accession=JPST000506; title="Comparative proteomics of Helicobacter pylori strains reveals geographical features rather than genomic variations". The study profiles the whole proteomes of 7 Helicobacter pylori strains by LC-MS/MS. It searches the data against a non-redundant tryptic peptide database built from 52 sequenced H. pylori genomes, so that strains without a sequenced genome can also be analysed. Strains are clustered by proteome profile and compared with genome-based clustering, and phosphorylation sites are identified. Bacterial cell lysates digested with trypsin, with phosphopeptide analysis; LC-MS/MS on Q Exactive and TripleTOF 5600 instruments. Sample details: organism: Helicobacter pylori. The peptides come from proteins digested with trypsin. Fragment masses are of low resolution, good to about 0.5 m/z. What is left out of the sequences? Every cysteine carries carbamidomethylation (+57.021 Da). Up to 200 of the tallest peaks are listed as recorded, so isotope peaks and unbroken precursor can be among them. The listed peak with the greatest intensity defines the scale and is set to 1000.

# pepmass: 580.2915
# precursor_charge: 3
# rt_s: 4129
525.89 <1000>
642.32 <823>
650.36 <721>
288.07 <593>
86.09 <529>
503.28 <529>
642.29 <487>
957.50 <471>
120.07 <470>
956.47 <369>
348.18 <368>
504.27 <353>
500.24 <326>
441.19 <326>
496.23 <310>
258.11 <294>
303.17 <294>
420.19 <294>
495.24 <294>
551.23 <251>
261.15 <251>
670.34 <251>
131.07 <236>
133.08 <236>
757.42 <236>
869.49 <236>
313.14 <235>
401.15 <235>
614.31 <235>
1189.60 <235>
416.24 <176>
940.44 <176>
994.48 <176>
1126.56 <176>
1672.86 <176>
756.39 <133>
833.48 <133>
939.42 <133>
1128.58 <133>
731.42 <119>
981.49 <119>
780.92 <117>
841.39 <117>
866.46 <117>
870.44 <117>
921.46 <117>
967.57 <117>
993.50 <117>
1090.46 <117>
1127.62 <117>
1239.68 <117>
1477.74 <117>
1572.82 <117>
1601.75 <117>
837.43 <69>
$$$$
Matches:
1. DGN(deam)LVIGLSNIFFSNK (95%)
Modified residues: deamidation on N3
Monoisotopic mass: 1737.8938 Da
Error: -23.6 ppm
Explained intensity: 39%
Bond coverage: 11 of 15
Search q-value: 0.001
Assigned peaks:
- y2, 261.15
- y2^2+, 131.07
- y3, 348.18
- y4, 495.24
- y5, 642.32
- y7, 869.49
- y8, 956.47
- y10, 1126.56
- y11, 1239.68
- b3, 288.07
- b4, 401.15
- b5, 500.24
- b7, 670.34
- y8-NH3, 939.42
- b12-H2O^2+ or b12-NH3^2+, 614.31
- imm. L/I, 86.09
- imm. F, 120.07
- y10 iso1, 1127.62